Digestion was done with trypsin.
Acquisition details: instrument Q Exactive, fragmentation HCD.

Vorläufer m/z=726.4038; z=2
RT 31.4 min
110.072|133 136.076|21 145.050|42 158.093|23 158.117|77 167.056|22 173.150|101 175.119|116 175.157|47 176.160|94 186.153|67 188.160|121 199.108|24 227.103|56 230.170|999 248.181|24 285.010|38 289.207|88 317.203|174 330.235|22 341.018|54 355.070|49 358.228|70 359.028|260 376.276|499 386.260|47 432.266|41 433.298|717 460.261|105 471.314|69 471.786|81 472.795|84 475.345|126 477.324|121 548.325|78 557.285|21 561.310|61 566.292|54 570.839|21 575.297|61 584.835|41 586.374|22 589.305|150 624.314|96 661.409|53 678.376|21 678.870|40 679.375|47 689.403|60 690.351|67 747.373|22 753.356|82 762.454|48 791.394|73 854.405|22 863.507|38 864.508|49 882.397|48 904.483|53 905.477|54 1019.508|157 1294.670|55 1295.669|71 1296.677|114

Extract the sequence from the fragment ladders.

Precursor at m/z 726.4038 and 2+, hence neutral mass 1450.793 Da.

Starting from water plus a proton (19.018), the y series reads from the C-terminus:
y1 376.276: +357.258 = K(+229.16)
y2 433.298: +57.022 = G
y3 548.325: +115.027 = D
y4 661.409: +113.084 = L/I
y5 762.454: +101.045 = T
y6 863.507: +101.053 = T
Gap between the last y ion and the whole peptide (MH+): 588.29 = unidentified residues

b series, read from the N-terminus, beginning at a proton (1.007):
b1 317.203: +316.196 = S with the terminal +229.16
b2 460.261: +143.058 = E(+14.02)
b3 589.305: +129.044 = E
b4 690.351: +101.046 = T
b5 791.394: +101.043 = T
b6 904.483: +113.089 = L/I
b7 1019.508: +115.025 = D
Final b -> MH+ less water: 414.28 = tentatively G + K(+229.16), order unknown

Assigned peptide [TMT6plex]-SE[Methyl]ETTIDGK[TMT6plex], theoretical mass 1450.792 Da. Caveat: nothing in these steps tells L from I.

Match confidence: 0.85
Ions assigned: 376.28 (y1); 433.30 (y2); 548.33 (y3); 661.41 (y4); 762.45 (y5); 863.51 (y6); 317.20 (b1); 460.26 (b2); 589.31 (b3); 690.35 (b4); 791.39 (b5); 904.48 (b6); 1019.51 (b7); 289.21 (a1); 432.27 (a2); 561.31 (a3); 230.17 (cleaved tag)